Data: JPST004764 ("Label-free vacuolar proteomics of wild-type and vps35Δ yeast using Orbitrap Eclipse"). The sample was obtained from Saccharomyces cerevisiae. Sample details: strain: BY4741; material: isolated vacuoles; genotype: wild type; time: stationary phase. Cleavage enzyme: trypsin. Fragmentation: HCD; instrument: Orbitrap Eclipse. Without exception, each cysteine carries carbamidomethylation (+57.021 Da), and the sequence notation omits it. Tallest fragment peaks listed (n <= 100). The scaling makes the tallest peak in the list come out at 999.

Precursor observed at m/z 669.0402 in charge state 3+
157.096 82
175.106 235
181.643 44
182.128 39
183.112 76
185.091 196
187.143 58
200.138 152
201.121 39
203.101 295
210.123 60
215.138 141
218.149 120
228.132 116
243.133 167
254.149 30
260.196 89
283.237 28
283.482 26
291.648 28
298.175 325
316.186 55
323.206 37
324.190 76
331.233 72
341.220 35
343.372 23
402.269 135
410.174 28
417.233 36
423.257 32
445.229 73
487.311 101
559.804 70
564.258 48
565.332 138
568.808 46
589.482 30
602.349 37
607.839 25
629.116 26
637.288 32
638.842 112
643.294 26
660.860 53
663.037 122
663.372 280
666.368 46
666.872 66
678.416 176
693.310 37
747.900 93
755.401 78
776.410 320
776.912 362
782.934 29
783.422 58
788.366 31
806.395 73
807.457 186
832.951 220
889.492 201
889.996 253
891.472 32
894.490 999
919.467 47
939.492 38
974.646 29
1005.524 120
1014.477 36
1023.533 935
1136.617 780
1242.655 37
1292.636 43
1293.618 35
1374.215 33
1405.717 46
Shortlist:
1) QVILGYENDARPILYLK | 99%
Elemental formula: C93H149N23O26 | Theoretical neutral mass: 2004.1044 Da | Precursor mass error: -2.8 ppm | Matched intensity: 29% | Bond coverage: 8 of 16
Peak annotations: y2 260.20 | y3 423.26 | y8++ 487.31 | y11++ 666.37 | y12++ 747.90 | y13++ 776.41 | y14++ 832.95 | y15++ 889.49 | b2 228.13 | b3 341.22 | b2-H2O 210.12 | b3-H2O 323.21 | b3-NH3 324.19 | b9-H2O 1014.48 | b14-H2O++ 782.93 | b14-NH3++ 783.42 | a2 200.14 | precursor-H2O+++ 663.04 | precursor-NH3+++ 663.37 | y11++ iso1 666.87 | y13++ iso1 776.91 | y15++ iso1 890.00